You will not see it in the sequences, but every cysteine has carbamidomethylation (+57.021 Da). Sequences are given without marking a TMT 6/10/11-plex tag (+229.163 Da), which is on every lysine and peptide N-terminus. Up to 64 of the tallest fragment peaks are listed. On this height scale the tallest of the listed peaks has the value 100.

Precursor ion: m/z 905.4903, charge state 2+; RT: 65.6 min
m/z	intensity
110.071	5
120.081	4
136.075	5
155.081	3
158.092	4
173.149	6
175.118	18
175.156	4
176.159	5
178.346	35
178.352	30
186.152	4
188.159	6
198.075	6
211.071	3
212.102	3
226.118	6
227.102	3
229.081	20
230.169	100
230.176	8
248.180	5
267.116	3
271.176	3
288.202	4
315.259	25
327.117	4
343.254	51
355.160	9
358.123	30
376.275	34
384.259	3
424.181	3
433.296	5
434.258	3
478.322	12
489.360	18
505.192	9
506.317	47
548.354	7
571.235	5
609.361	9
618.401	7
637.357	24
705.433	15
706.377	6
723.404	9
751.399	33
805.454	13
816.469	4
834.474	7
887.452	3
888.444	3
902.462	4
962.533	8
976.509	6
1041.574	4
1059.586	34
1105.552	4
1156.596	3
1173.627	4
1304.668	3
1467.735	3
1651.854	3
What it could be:
  LYMNPGAESELK (prob. 0.99)
PTMs: only the fixed ones; Calculated mass: 1808.9748 Da; Matched intensity: 65%; Cleavages seen: 10 of 11; From protein: Intermembrane lipid transfer protein VPS13C (Vps13c, Q8BX70); Protein positions: 305-316; Protein's organism: Mus musculus; Neutral mass: 1808.966 Da
Ions assigned:
110.071	5	?
120.081	4	?
136.075	5	imm. Y
155.081	3	int. PG
158.092	4	?
173.149	6	?
175.118	18	?
175.156	4	?
176.159	5	?
178.346	35	?
178.352	30	?
186.152	4	?
188.159	6	?
198.075	6	?
211.071	3	?
212.102	3	int. NP
226.118	6	int. PGA
227.102	3	?
229.081	20	?
230.169	100	whole tag
230.176	8	?
248.180	5	?
267.116	3	?
271.176	3	?
288.202	4	?
315.259	25	a1
327.117	4	?
343.254	51	b1
355.160	9	int. PGAE
358.123	30	?
376.275	34	y1
384.259	3	?
424.181	3	?
433.296	5	?
434.258	3	?
478.322	12	a2
489.360	18	y2
505.192	9	?
506.317	47	b2
548.354	7	?
571.235	5	int. PGAESE
609.361	9	a3
618.401	7	y3
637.357	24	b3
705.433	15	y4
706.377	6	?
723.404	9	a4
751.399	33	b4
805.454	13	?
816.469	4	y5-H2O
834.474	7	y5
887.452	3	?
888.444	3	b6-NH3
902.462	4	?
962.533	8	y7
976.509	6	b7
1041.574	4	y8-H2O
1059.586	34	y8
1105.552	4	b8
1156.596	3	y9-NH3
1173.627	4	y9
1304.668	3	y10
1467.735	3	y11
1651.854	3	?

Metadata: Organisms in this study: Homo sapiens and Mus musculus. Digested with trypsin. Note that the data were acquired on LTQ Orbitrap with HCD fragmentation.